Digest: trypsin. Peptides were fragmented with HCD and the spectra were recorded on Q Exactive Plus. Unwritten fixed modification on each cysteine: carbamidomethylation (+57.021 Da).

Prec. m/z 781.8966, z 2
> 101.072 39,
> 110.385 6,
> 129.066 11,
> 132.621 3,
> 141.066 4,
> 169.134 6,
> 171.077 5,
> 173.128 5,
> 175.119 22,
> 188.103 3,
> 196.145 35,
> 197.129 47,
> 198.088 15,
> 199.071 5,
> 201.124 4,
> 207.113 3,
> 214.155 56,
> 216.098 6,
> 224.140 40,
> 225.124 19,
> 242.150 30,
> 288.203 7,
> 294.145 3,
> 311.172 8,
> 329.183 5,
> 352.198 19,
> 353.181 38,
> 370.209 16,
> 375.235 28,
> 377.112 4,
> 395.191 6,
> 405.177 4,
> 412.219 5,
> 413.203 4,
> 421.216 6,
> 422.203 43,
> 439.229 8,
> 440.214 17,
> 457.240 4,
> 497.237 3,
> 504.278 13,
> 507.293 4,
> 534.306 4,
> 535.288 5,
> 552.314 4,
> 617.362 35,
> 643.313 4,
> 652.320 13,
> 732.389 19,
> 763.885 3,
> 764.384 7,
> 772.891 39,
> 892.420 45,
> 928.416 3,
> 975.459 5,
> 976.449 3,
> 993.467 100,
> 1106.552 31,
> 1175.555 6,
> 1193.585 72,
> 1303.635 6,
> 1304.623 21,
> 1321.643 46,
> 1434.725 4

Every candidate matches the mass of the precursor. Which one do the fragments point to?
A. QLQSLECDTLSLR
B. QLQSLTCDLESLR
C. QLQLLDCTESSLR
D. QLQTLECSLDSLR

It is B, QLQSLTCDLESLR.

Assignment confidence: 0.99
Assigned peaks:
a(1): 101.072
internal SL-28: 173.128
y(1): 175.119
internal QS-28: 188.103
internal QS-18: 198.088
internal SL: 201.124
a(2): 214.155
internal QS: 216.098
b(2)-18: 224.140
b(2)-17: 225.124
b(2): 242.150
y(2): 288.203
internal LQS-18: 311.172
internal LQS: 329.183
b(3)-18: 352.198
b(3)-17: 353.181
b(3): 370.209
y(3): 375.235
internal TCD: 377.112
b(4)-18: 439.229
b(4)-17: 440.214
b(4): 457.240
y(8)^2+: 497.237
y(4): 504.278
b(5)-18: 552.314
y(5): 617.362
y(11)-18^2+: 652.320
y(6): 732.389
prec-18^2+: 772.891
y(7): 892.420
b(8)-18: 928.416
y(8)-18: 975.459
y(8)-17: 976.449
y(8): 993.467
y(9): 1106.552
y(10): 1193.585
y(11)-18: 1303.635
y(11)-17: 1304.623
y(11): 1321.643
y(12): 1434.725